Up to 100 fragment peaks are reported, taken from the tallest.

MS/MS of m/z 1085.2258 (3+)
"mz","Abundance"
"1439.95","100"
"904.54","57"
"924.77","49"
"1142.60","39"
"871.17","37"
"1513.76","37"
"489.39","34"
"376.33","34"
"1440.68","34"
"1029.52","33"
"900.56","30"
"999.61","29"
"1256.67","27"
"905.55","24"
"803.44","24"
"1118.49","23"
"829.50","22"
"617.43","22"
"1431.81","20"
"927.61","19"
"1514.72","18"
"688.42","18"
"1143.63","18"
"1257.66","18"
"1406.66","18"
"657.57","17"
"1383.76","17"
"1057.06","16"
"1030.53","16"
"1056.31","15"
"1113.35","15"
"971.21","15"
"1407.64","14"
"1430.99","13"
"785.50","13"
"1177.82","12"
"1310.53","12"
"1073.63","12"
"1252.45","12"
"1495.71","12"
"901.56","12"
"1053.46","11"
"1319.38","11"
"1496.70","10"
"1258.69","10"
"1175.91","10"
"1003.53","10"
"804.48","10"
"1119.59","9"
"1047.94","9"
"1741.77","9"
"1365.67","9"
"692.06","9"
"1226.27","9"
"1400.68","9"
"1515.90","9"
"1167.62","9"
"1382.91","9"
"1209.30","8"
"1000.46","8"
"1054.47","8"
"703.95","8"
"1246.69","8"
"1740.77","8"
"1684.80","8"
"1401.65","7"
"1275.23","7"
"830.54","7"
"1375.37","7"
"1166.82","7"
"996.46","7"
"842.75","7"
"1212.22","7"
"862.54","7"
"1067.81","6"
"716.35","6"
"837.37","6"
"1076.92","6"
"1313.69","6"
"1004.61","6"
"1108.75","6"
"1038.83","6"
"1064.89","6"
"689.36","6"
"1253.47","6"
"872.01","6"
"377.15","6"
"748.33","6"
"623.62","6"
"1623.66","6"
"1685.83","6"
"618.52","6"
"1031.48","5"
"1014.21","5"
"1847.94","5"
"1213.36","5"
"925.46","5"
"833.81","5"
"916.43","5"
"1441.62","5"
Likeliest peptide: (+229.16)-LMNQLAELNGSIGNYC(+57.02)QDVTDAQIK(+229.16)
Reliability: 99%
Alternative assignments: none close
Mods: a TMT 6/10/11-plex tag on the N-terminus, carbamidomethylation on C16 and a TMT 6/10/11-plex tag on K25
Calculated mass: 3252.6524 Da
Precursor mass error: +1.0 ppm
Matched intensity: 71%
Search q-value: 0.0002
From protein: Golgin subfamily B member 1 (GOLGB1, Q14789)
Location: 1926-1950
Observed mass: 3252.656 Da
Residues whose order the peaks leave open: L1-Q4, G13-N14
Marked peaks: 1439.95 b24 2+, 904.54 y6, 924.77 b15 2+, 1142.60 b8, 871.17 y13 2+, 1513.76 b12, 489.39 y2, 376.33 y1, 1029.52 b7, 900.56 b6, 999.61 y16 2+, 1256.67 b9, 905.55 y6 isotope, 803.44 y5, 1118.49 y8, 829.50 b5, 617.43 y3, 927.61 y14 2+, 1514.72 b12 isotope, 688.42 y4, 1143.63 b8 isotope, 1257.66 b9 isotope, 1406.66 y10, 657.57 b10 2+, 1030.53 b7 isotope, 1056.31 y17 2+, 1113.35 y18 2+, 971.21 y15 2+, 1407.64 y10 isotope, 785.50 y11 2+ or y5-H2O, 1177.82 y19 2+, 901.56 b6 isotope, 1319.38 b22 2+, 1175.91 b19 2+, 1003.53 y7, 804.48 y5 isotope, 1119.59 y8 isotope, 1741.77 y13 isotope, 1226.27 b20 2+, 1400.68 b11, 703.95 y10 2+, 1246.69 y9, 1740.77 y13, 1684.80 b14, 1401.65 b11 isotope, 830.54 b5 isotope, 716.35 b4, 1313.69 b10, 689.36 y4 isotope, 377.15 y1 isotope, 1685.83 b14 isotope, 618.52 y3 isotope, 1847.94 b15

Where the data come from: Organism(s): Homo sapiens. Sample conditions: fraction: 17. The enzyme used for digestion was trypsin. Instrument: Orbitrap Fusion Lumos (fragmentation by CID). Fragment tolerance: 0.5 m/z.